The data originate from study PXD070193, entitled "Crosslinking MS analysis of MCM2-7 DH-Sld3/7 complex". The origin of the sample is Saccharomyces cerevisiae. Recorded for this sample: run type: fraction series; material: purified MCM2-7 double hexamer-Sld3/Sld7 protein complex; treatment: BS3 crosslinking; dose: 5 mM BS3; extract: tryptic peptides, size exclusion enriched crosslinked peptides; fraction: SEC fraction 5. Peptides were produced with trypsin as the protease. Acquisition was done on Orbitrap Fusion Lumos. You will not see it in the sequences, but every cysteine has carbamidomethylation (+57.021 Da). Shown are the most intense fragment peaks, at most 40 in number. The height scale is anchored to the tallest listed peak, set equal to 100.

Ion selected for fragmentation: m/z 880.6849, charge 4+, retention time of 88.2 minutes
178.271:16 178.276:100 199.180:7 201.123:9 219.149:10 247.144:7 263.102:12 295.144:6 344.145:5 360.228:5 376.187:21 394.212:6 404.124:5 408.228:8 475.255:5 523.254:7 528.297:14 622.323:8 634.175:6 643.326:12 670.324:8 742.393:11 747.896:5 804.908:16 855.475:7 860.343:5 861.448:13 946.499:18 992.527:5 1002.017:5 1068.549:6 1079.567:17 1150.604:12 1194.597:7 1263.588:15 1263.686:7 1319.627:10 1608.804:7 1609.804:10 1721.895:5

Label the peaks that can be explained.
internal FV-CO at 219.149, internal FV at 247.144, b(2) at 263.102, internal FF at 295.144, internal LDD at 344.145, internal FVI at 360.228, b(3) at 376.187, internal FFV at 394.212, internal CNE at 404.124, internal LFF at 408.228, b(4) at 523.254, y(4) at 528.297, y(5) at 643.326, b(5) at 670.324, y(6) at 742.393, y(14)²⁺ at 804.908, y(7) at 855.475, y(15)²⁺ at 861.448, y(16)²⁺ at 946.499, y(8) at 992.527, y(17)-H2O²⁺ at 1002.017, y(9) at 1079.567, y(10) at 1150.604, y(11) at 1263.686, y(22)²⁺ at 1319.627, y(14) at 1608.804, y(14) isotope at 1609.804, y(15) at 1721.895

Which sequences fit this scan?
FDLFFVILDDCNEK(ac)IDTELASHIVDLHMK (good, 90%)

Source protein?
DNA replication licensing factor MCM6 (MCM6, P53091), residues 709 to 737.

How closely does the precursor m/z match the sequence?
Computed m/z 880.6848, giving +0.1 ppm error.